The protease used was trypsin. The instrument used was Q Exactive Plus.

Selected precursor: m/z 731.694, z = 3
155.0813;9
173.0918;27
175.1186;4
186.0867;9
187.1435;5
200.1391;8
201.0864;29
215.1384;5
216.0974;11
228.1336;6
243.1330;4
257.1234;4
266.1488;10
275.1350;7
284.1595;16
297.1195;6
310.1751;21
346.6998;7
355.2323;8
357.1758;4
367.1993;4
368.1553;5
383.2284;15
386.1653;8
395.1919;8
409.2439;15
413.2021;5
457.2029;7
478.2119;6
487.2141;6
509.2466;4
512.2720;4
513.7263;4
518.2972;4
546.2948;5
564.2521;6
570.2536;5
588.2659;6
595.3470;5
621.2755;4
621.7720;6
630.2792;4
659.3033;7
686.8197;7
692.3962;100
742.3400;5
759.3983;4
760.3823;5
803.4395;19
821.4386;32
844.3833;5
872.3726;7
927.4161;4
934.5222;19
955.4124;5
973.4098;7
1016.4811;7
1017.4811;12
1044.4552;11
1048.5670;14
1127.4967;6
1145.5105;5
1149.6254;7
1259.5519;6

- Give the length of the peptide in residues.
  Residues: 21.

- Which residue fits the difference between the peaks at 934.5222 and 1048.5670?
  They sit 114.0448 apart, and that matches asparagine (N) (residue mass 114.0429).

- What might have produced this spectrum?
  AEGQAGKDDTATNLEPSVVYK
Reliability: 0.99
Next best: none close

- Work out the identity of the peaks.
  310.1751 y2
409.2439 y3
595.3470 y5
692.3962 y6
346.6998 y6^2
821.4386 y7
934.5222 y8
1048.5670 y9
201.0864 b2
386.1653 b4
457.2029 b5
872.3726 b9
487.2141 b10^2
1044.4552 b11
1145.5105 b12
1259.5519 b13
630.2792 b13^2
686.8197 b14^2
368.1553 b4-H2O
955.4124 b10-H2O
478.2119 b10-H2O^2
513.7263 b11-H2O^2
1127.4967 b12-H2O
564.2521 b12-H2O^2
621.2755 b13-H2O^2
742.3400 b15-H2O^2
173.0918 a2
844.3833 a9
186.0867 GQ internal
200.1391 NL-CO internal
215.1384 LE-CO internal
216.0974 TN internal
228.1336 NL internal
243.1330 LE internal
257.1234 GQA internal
266.1488 PSV-H2O internal
284.1595 PSV internal
357.1758 NLE internal
383.2284 PSVV internal
413.2021 EPSV internal
546.2948 PSVVY internal
621.7720 b13-H2O^2 iso1

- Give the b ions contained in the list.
  b2, b4, b5, b9, b10, b11, b12, b13 and b14.

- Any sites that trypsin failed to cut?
  Cleavage was missed after K7, for a total of 1.